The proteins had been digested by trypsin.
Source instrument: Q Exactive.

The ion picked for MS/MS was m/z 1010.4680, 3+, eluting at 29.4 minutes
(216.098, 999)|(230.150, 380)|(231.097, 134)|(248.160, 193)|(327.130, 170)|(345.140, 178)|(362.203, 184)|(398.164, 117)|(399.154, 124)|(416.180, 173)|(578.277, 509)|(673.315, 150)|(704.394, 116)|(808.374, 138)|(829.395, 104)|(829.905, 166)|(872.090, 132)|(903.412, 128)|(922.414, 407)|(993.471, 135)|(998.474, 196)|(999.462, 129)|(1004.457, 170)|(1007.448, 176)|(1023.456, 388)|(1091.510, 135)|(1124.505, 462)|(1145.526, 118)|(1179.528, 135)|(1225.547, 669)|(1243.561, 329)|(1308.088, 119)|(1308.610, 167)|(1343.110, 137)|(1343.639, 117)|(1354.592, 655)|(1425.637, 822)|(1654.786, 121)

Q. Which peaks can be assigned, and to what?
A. {"248.160": "y2", "362.203": "y3", "578.277": "y5", "808.374": "y7", "922.414": "y8", "1023.456": "y9", "1124.505": "y10", "1225.547": "y11", "1354.592": "y12", "1425.637": "y13", "1654.786": "y15", "1007.448": "y18++", "1243.561": "y22++", "1343.110": "y24++", "216.098": "b2", "345.140": "b3", "416.180": "b4", "673.315": "b6", "903.412": "b8", "1145.526": "b10", "230.150": "y2-H2O", "327.130": "b3-H2O", "398.164": "b4-H2O", "399.154": "b4-NH3", "998.474": "b9-H2O", "999.462": "b9-NH3", "829.395": "b15-H2O++", "829.905": "b15-NH3++", "1004.457": "p-H2O+++", "231.097": "int(TE)"}

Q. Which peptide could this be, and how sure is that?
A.
1) NTEAKEETIETETKAETTTNTESENTK	99%

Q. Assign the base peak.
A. The signal at m/z 216.098 corresponds to b2, namely the first 2 residues (NT), charge 1+.

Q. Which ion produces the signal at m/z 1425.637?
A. The ion observed at m/z 1425.637 is y13. It represents the last 13 residues (AETTTNTESENTK), charge 1+.

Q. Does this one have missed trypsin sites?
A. 2: after K5 and K14.

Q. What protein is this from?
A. 5'-AMP-activated protein kinase subunit beta-1 (DPMN_093875, A0A9D4L4X5), residues 129 to 155.